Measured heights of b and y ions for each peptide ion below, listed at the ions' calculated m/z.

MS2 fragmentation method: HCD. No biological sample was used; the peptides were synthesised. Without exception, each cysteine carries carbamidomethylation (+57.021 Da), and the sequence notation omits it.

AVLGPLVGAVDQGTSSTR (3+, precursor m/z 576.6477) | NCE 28
[
peak 608.300 100 = y6
peak 171.113 79 = b2
peak 1078.512 63 = y11
peak 851.385 57 = y8
peak 694.362 40 = y14(2+)
peak 736.358 38 = y7
peak 450.231 36 = y4
peak 551.278 30 = y5
peak 650.424 29 = b7
peak 778.482 29 = b9
peak 707.445 27 = b8
peak 1177.581 20 = y12
peak 722.873 18 = y15(2+)
peak 551.355 17 = b6
peak 950.454 17 = y9
peak 284.197 15 = b3
peak 1021.491 15 = y10
peak 341.218 14 = b4
peak 779.415 14 = y16(2+)
peak 363.199 10 = y3
peak 438.271 10 = b5
peak 589.294 10 = y12(2+)
peak 877.551 9 = b10
peak 175.119 8 = y1
peak 426.196 7 = y8(2+)
peak 368.683 6 = y7(2+)
peak 475.731 6 = y9(2+)
peak 539.760 5 = y11(2+)
]

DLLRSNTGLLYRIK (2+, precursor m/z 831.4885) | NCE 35
[
peak 773.975 100 = y13(2+)
peak 701.894 42 = b12(2+)
peak 229.118 28 = b2
peak 147.113 24 = y1
peak 1164.674 20 = y10
peak 1083.616 15 = b10
peak 970.532 14 = b9
peak 260.197 13 = y2
peak 498.303 10 = b4
peak 862.551 10 = y7
peak 758.436 9 = b13(2+)
peak 857.448 8 = b8
peak 1077.641 6 = y9
peak 579.361 5 = y4
peak 963.599 5 = y8
peak 342.202 4 = b3
peak 692.445 4 = y5
peak 1246.679 4 = b11
peak 416.298 3 = y3
peak 485.769 3 = b9(2+)
]

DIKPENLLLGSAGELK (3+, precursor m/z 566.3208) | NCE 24
[
peak 661.352 100 = y7
peak 774.436 84 = y8
peak 810.436 70 = b7
peak 923.520 33 = b8
peak 697.352 30 = b6
peak 405.721 19 = b7(2+)
peak 462.263 17 = b8(2+)
peak 604.330 15 = y6
peak 387.721 13 = y8(2+)
peak 446.261 8 = y4
peak 887.520 8 = y9
peak 517.298 6 = y5
peak 260.197 5 = y2
peak 229.118 4 = b2
peak 349.179 4 = b6(2+)
peak 518.805 4 = b9(2+)
peak 444.263 3 = y9(2+)
peak 734.922 3 = y14(2+)
peak 147.113 2 = y1
peak 547.316 2 = b10(2+)
peak 357.213 1 = b3
]

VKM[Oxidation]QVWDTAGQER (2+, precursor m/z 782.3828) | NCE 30
[
peak 962.433 100 = y8
peak 776.353 31 = y7
peak 1061.501 31 = y9
peak 1189.560 31 = y10
peak 661.326 30 = y6
peak 732.849 23 = y12(2+)
peak 228.171 22 = b2
peak 1336.595 18 = y11
peak 668.801 15 = y11(2+)
peak 602.333 14 = b5
peak 175.119 11 = y1
peak 489.242 10 = y4
peak 503.265 10 = b4
peak 531.254 8 = y9(2+)
peak 560.279 8 = y5
peak 903.439 7 = b7
peak 375.206 4 = b3
]